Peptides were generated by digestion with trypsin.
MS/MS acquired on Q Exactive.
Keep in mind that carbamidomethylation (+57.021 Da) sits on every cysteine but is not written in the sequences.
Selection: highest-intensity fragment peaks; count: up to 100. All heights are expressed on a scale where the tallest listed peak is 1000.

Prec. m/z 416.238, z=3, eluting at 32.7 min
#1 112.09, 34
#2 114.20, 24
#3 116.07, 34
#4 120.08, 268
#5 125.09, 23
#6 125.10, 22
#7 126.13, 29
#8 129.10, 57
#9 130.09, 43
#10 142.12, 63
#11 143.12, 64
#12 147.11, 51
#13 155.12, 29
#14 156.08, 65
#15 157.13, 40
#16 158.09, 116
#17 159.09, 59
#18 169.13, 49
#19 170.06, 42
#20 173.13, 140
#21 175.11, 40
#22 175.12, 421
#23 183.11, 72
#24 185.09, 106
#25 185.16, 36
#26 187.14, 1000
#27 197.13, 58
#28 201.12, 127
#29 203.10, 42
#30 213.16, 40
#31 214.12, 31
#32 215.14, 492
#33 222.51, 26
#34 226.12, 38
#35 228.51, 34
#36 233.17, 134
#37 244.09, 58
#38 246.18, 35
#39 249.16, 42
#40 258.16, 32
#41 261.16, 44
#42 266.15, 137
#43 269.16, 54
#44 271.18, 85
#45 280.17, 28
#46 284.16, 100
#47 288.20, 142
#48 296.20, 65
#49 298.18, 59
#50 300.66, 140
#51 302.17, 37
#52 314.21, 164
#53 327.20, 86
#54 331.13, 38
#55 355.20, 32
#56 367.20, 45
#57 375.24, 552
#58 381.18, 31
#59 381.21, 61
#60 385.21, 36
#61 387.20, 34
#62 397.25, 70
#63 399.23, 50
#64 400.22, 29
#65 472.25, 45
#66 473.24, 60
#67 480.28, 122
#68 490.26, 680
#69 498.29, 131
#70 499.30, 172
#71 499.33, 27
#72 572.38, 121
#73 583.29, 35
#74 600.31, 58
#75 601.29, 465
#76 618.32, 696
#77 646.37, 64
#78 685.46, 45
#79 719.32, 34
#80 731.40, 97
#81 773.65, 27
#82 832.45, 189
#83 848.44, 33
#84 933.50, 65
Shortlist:
#1 TIVTTLQDSIR (0.99)
Modifications: none
Chemical formula: C53H95N15O19
Theoretical neutral mass: 1245.6929 Da
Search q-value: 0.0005
Species: Homo sapiens
Neutral mass: 1245.692 Da
Order not fixed by the main ion series: T1-I2
Peak assignments: y1+ at 175.12, y2+ at 288.20, y3+ at 375.24, y4+ at 490.26, y5+ at 618.32, y6+ at 731.40, y7+ at 832.45, y8+ at 933.50, b2+ at 215.14, b3+ at 314.21, y1-NH3+ at 158.09, y2-NH3+ at 271.18, y4-H2O+ at 472.25, y4-NH3+ at 473.24, y5-H2O+ at 600.31, y5-NH3+ at 601.29, y5-H2O++ at 300.66, b2-H2O+ at 197.13, b3-H2O+ at 296.20, b4-H2O+ at 397.25, b5-H2O+ at 498.29, a2+ at 187.14, int. VT-CO at 173.13, int. TT-CO at 175.11, int. VT-H2O at 183.11, int. TT-H2O at 185.09, int. IV-CO at 185.16, int. VT at 201.12, int. TT at 203.10, int. IV at 213.16, int. QD at 244.09, int. VTT-H2O at 284.16, int. VTT at 302.17, int. QDS at 331.13, imm. R-NH3 at 112.09